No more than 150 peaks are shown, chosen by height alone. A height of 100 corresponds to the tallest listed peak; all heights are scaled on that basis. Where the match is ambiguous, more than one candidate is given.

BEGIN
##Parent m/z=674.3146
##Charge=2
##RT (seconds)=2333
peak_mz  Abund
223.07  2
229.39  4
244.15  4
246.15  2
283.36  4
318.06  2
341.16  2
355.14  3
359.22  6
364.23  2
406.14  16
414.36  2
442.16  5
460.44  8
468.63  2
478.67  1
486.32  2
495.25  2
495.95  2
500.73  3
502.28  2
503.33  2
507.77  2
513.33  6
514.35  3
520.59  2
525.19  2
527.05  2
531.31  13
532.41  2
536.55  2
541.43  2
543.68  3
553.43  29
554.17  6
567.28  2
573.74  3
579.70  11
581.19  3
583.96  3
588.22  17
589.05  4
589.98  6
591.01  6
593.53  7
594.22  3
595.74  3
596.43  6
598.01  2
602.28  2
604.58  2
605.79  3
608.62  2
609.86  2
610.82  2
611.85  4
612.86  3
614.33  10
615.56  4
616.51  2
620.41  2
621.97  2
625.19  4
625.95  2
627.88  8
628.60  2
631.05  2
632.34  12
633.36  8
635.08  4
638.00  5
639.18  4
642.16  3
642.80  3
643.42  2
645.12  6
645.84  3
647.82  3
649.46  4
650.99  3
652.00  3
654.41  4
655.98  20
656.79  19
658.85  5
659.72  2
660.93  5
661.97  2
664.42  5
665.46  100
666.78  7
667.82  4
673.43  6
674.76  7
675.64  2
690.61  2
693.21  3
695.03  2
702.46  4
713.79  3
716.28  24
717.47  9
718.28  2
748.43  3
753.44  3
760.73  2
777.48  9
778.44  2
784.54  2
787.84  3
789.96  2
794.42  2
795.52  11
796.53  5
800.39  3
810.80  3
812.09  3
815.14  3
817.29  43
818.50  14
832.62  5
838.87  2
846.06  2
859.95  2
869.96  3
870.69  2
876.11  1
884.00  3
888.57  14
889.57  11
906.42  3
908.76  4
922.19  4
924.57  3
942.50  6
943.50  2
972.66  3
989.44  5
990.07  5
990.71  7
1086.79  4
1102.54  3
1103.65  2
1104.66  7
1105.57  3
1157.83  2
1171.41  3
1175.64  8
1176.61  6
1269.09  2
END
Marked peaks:
665.46  precursor-H2O++
817.29  y6
553.43  y4
716.28  y5
406.14  y3
888.57  y7
531.31  b5
632.34  b6
795.52  b7
614.33  b6-H2O
717.47  y5 iso1
777.48  b7-H2O
460.44  b4
1104.66  y9
359.22  b3
513.33  b5-H2O
942.50  b8
796.53  b7 iso1
244.15  b2
1105.57  y9 iso1
924.57  b8-H2O
1102.54  b9
532.41  b5 iso1
1103.65  b9 iso1
943.50  b8 iso1
246.15  y2
Candidates, best first: {"NEDTATYFC(cam)VK": "highly likely, 90%"}
Formula: C58H86N14O21S; Calculated monoisotopic mass: 1346.5813 Da; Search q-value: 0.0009; Protein match: Anti-myosin immunoglobulin heavy chain variable region (Q9JL79); Protein positions: 73-83; Protein's organism: Mus musculus; Observed mass: 1346.615 Da; Order not shown by the fragments: N1-E2, V10-K11

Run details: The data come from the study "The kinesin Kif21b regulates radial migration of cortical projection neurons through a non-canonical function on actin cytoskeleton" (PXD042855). The material is from Mus musculus. Conditions of this sample: material: brain cortex; time: embryonic day 18. Digestion enzyme: trypsin. Instrument = Orbitrap Exploris 480; fragmentation = CID. Fragment tolerance: 0.5 m/z.